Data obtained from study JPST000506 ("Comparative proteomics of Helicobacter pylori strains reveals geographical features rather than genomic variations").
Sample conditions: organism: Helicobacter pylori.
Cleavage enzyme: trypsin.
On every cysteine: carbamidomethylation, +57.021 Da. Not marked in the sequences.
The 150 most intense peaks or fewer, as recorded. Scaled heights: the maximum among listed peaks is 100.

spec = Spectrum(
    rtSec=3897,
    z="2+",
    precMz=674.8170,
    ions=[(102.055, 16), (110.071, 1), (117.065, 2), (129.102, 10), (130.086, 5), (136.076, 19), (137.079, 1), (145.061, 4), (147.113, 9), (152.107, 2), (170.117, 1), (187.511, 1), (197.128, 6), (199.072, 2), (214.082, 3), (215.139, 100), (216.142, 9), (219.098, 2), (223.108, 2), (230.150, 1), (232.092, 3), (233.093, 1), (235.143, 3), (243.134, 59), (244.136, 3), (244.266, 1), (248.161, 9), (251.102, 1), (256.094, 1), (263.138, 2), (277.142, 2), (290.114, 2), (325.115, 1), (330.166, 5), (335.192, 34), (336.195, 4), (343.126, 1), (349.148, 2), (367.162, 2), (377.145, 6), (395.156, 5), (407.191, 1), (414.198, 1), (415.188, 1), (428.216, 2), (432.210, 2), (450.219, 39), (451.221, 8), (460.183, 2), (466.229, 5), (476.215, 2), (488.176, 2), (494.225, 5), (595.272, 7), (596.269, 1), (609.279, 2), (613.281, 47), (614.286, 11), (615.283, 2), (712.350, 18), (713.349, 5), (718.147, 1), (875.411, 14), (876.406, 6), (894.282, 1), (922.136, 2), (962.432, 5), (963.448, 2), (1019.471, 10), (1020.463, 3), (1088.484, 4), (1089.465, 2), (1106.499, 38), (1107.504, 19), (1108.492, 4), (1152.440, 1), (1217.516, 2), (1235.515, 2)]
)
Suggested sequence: LESGSYVYN[Deamidated]STK
Match probability: 99%
Mods: deamidation on N9
Chemical formula: C59H89N13O23
Monoisotopic mass: 1347.6194 Da
Mass error: +0.0 ppm
Bonds covered: 9 of 11
Protein: Elongation factor G (fusA, P56002)
Organism: Helicobacter pylori
Residues whose order the peaks leave open: L1-E2, G4-S5
Identified fragments: immonium E (102.055), int(SG-CO) (117.065), y1-H2O (129.102), y1-NH3 (130.086), immonium Y (136.076), immonium Y isotope (137.079), int(SG) (145.061), y1 (147.113), int(SGS-H2O) (214.082), a2 (215.139), a2 isotope (216.142), int(SY-CO) (223.108), y2-H2O (230.150), int(SGS) (232.092), int(SY-H2O) (233.093), int(YV-CO) (235.143), b2 (243.134), b2 isotope (244.136), y2 (248.161), int(SY) (251.102), int(YV) (263.138), b3 (330.166), y3 (335.192), y3 isotope (336.195), int(SGSY) (395.156), int(GSYV) (407.191), y4-H2O (432.210), y4 (450.219), y4 isotope (451.221), y5-H2O (595.272), y5 (613.281), y5 isotope (614.286), y6 (712.350), y6 isotope (713.349), y7 (875.411), y9 (1019.471), y10-H2O (1088.484), y10-NH3 (1089.465), y10 (1106.499), y10 isotope (1107.504)